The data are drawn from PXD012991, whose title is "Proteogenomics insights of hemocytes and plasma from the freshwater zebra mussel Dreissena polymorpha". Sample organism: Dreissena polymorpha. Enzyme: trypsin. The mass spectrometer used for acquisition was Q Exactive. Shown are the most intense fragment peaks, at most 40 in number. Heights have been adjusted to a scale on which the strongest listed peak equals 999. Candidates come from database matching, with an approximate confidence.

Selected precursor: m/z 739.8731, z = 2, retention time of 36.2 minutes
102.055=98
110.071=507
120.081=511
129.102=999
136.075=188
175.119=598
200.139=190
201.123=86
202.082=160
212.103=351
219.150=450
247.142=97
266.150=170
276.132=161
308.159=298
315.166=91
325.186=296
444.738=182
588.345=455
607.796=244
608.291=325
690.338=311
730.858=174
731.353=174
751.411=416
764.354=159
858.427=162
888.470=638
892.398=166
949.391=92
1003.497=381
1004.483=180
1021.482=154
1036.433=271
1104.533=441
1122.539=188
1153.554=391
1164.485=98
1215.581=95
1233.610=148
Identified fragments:
175.119: y1
588.345: y5
751.411: y6
888.470: y7
444.738: y7²⁺
1003.497: y8
1104.533: y9
690.338: y11²⁺
247.142: b2
1215.581: y10-NH3
607.796: y10-H2O²⁺
608.291: y10-NH3²⁺
219.150: a2
730.858: p-H2O²⁺
731.353: p-NH3²⁺
276.132: FQ internal
110.071: imm. H
120.081: imm. F
136.075: imm. Y
Sequence: VFQTDHYAQTIR
Estimated confidence: 0.99
Not ruled out: -
Theoretical neutral mass: 1477.7314 Da; Explained intensity: 57%; Source protein: NAD(P)H oxidase (H2O2-forming) (DPMN_117365, A0A9D4KQH8); Residues whose order the peaks leave open: A8-I11